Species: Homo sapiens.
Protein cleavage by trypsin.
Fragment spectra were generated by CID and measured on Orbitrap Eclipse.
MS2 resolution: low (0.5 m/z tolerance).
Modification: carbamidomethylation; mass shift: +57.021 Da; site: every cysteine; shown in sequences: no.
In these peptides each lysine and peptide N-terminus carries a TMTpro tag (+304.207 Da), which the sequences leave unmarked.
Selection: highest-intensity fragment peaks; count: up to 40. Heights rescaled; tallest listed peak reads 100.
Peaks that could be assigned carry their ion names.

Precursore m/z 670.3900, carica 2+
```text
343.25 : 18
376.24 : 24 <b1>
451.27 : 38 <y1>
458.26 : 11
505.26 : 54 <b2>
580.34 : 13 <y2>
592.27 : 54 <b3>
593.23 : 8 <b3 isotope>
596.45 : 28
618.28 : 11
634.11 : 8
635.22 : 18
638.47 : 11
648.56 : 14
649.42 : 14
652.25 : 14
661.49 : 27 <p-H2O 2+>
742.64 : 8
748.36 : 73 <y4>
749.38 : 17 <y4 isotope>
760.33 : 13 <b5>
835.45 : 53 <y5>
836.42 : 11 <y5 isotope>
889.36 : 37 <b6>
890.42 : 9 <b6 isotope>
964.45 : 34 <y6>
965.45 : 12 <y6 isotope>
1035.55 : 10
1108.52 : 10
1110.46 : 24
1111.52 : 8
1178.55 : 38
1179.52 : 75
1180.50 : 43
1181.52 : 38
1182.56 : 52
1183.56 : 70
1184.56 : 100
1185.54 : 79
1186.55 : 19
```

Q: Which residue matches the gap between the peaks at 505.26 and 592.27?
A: Delta = 87.01; match: serine (S) (residue mass 87.03).

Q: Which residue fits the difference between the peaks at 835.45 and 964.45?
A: gap=129.00; residue=glutamate (E); residue mass=129.04

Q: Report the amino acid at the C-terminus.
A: It is lysine (K).

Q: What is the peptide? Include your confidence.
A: {"AESPAEK": "almost certain, 99%"}